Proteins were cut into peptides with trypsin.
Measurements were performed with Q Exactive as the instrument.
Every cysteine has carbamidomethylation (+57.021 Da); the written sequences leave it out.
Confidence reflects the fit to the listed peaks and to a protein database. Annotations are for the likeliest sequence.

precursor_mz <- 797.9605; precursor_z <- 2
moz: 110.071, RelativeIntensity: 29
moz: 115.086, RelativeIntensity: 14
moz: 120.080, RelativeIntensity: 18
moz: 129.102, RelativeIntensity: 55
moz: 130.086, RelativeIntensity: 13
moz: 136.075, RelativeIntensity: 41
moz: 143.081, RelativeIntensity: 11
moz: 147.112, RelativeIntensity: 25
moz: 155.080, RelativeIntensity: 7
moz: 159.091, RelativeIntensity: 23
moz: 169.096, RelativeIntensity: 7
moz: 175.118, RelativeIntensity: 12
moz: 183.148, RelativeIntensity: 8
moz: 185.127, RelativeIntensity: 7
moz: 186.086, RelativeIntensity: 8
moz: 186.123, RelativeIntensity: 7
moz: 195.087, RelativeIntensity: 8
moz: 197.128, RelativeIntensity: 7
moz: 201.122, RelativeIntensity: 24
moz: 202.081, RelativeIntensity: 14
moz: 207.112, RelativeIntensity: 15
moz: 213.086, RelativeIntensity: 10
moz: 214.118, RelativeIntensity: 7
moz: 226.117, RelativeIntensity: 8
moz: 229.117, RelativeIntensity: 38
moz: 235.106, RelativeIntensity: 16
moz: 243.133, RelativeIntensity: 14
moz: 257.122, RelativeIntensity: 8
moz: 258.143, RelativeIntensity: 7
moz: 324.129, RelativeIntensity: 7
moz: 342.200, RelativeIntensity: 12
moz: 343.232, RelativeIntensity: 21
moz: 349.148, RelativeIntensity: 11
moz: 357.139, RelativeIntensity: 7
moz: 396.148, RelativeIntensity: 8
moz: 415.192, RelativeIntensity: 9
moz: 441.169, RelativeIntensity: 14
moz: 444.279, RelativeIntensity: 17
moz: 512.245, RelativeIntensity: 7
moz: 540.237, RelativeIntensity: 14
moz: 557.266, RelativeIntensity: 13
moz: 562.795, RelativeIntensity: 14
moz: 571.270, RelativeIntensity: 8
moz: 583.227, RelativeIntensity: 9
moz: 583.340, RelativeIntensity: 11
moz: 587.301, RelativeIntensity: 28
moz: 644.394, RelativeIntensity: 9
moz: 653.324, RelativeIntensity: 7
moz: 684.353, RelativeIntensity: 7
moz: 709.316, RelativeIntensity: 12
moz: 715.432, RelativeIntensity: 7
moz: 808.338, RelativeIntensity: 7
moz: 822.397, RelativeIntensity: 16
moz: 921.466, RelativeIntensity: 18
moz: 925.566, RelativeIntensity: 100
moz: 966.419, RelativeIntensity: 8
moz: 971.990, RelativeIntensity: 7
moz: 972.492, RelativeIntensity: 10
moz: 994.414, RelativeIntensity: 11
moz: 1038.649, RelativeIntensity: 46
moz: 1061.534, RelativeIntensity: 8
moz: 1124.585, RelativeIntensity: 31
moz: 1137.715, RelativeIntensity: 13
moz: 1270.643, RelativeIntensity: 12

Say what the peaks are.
{"y1 +K": 147.112, "y3 +PV": 343.232, "y4 +T": 444.279, "y6 +TV": 644.394, "y7 +A": 715.432, "y9 +PL": 925.566, "y10 +L": 1038.649, "y11 +V": 1137.715, "b2 +AA": 143.081, "b3 +N": 257.122, "b6 +SNV": 557.266, "y1-18": 129.102, "y1-17": 130.086, "b5-17": 441.169, "b6-17": 540.237, "b7-17": 653.324, "a2": 115.086, "internal-NSNV": 415.192, "internal-PLATVT": 583.340}

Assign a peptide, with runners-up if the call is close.
AANSNVLPLATVTPVK [very strong, 99%]

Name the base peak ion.
m/z 925.566 is due to y9, that is, the last 9 residues (PLATVTPVK), charge 1+.

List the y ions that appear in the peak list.
y1, y3, y4, y6, y7, y9, y10 and y11.